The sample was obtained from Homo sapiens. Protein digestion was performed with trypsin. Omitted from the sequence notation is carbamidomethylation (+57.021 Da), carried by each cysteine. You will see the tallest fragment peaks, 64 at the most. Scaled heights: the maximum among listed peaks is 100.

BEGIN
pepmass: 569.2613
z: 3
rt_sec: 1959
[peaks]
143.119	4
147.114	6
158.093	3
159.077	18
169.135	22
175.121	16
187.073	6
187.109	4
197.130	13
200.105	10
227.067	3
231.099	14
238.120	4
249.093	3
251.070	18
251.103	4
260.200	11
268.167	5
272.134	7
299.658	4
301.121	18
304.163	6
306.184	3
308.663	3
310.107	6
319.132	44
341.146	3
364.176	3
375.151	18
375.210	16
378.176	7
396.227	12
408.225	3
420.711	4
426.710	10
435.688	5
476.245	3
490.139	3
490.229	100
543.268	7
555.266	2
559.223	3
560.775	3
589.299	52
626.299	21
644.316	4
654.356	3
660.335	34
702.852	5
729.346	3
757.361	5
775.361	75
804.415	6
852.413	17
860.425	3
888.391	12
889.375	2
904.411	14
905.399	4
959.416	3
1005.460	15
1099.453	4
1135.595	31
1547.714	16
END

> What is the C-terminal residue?
The residue is arginine (R).

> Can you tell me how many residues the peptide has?
It contains 16 residues.

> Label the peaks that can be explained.
175.121 → y1
304.163 → y2
490.229 → y4
589.299 → y5
660.335 → y6
775.361 → y7
904.411 → y8
1005.460 → y9
1547.714 → y14
159.077 → b2
158.093 → y1-NH3
757.361 → y7-H2O
238.120 → b3-H2O
408.225 → b5-H2O
169.135 → int PV-CO
187.073 → int DA
197.130 → int PV
200.105 → int AQ
231.099 → int TE
249.093 → int M[Oxidation]T
268.167 → int PVA
396.227 → int PVAQ
543.268 → int PVAQM[Oxidation]
644.316 → int PVAQM[Oxidation]T

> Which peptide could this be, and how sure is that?
GTPVAQM[Oxidation]TEDAVDAER 0.98